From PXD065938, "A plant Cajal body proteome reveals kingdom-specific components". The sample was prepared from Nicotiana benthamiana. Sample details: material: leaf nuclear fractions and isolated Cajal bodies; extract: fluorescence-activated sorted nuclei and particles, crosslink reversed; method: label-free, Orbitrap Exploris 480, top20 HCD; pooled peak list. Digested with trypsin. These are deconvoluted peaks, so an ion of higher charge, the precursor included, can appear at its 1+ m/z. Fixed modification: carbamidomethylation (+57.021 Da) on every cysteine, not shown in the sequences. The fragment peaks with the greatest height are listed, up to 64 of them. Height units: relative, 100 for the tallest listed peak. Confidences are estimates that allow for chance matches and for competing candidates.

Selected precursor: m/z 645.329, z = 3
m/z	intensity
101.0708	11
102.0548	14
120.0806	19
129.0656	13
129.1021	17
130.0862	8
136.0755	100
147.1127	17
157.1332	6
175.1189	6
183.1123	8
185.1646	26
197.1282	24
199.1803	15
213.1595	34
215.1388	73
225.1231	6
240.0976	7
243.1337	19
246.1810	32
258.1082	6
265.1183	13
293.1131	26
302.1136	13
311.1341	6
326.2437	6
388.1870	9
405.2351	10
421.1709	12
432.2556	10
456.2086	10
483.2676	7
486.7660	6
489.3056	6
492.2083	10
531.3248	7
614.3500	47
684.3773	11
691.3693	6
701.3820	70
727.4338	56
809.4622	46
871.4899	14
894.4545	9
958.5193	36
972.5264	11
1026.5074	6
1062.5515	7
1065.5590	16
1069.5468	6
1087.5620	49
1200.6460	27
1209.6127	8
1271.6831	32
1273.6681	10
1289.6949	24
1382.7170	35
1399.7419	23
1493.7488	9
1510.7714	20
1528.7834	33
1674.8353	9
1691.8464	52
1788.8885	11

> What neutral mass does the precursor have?
Evaluating 3 × (m/z − 1.00728) gives 1932.965 Da.

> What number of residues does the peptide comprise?
Residue count: 17.

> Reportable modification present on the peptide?
No modification to report.

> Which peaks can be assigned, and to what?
{"147.11": "y1 +K", "246.18": "y2 +V", "489.31": "y4 +KD", "701.38": "y6 +PD", "871.49": "y8 +GL", "958.52": "y9 +S", "1087.56": "y10 +E", "1200.65": "y11 +I", "1271.68": "y12 +A", "1399.74": "y13 +Q", "1528.78": "y14 +E", "1691.85": "y15 +Y", "243.13": "b2 +EI", "129.10": "y1-H2O", "130.09": "y1-NH3", "1069.55": "y10-H2O", "1382.72": "y13-NH3", "691.37": "y13-H2O^2", "1510.77": "y14-H2O", "1674.84": "y15-NH3", "225.12": "b2-H2O", "388.19": "b3-H2O", "102.05": "a1", "215.14": "a2", "240.10": "EQ-H2O internal", "258.11": "EQ internal", "265.12": "YE-CO internal", "293.11": "YE internal", "421.17": "YEQ internal", "456.21": "PDKD internal", "492.21": "YEQA internal", "101.07": "imm(Q)", "136.08": "imm(Y)"}

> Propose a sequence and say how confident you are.
#1 EIYEQAIESGLPDKDVK [99%]

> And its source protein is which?
Pre-mRNA-splicing factor SYF1 (LOC104248341, A0A1U7YLM7, Nicotiana sylvestris), residues 680 to 696; number of other genes with the same peptide: 2.

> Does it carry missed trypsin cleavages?
After K14; 1 in total.

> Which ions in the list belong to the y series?
y1, y2, y4, y6, y8, y9, y10, y11, y12, y13, y14 and y15.